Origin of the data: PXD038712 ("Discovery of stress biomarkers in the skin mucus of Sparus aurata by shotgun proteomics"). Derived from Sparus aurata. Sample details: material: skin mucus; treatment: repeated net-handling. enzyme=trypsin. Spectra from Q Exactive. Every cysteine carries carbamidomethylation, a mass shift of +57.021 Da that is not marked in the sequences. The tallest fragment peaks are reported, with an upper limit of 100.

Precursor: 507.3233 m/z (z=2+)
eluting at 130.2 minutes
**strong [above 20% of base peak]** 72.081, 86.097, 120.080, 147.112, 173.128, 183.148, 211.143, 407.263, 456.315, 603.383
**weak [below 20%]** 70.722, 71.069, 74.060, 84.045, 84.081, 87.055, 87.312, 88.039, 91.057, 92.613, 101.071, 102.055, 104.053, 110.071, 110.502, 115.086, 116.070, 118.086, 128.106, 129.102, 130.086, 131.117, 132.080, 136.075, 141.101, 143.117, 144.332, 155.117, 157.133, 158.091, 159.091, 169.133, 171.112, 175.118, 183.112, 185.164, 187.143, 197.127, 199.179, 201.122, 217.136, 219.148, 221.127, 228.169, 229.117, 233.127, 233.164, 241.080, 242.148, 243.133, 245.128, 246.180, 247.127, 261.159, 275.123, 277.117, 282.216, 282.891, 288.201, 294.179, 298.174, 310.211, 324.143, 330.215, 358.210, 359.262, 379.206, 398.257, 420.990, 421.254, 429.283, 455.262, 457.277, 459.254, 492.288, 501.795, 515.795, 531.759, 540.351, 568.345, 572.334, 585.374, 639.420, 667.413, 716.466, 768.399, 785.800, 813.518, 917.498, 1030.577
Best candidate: SLPLFPLVK - 99%
Mods: none | Elemental formula: C51H84N10O11 | Theoretical neutral mass: 1012.6321 Da | Matched intensity: 74% | Cleavages seen: 7 of 8 | From protein: Insulin-degrading enzyme (IDE, A0A671UB15) | Position in protein: 999-1007 | Protein's organism: Sparus aurata | Precursor neutral mass: 1012.632 Da
Interpreted peaks: V immonium (72.08); K-NH3 immonium (84.08); L/I immonium (86.10); F immonium (120.08); y1-H2O (129.10); y1-NH3 (130.09); y1 (147.11); a2 (173.13); b2-H2O (183.11); LP-CO internal (183.15); b2 (201.12); LP internal (211.14); y2-H2O (228.17); LF-CO internal (233.16); FP internal (245.13); y2 (246.18); LF internal (261.16); b3 (298.17); PLV internal (310.21); PLF internal (358.21); y3 (359.26); y7^2 (407.26); PLFP internal (455.26); y4 (456.32); FPLV internal (457.28); PLFPL internal (568.35); y5 (603.38); PLFPLV internal (667.41); y6 (716.47); y7 (813.52)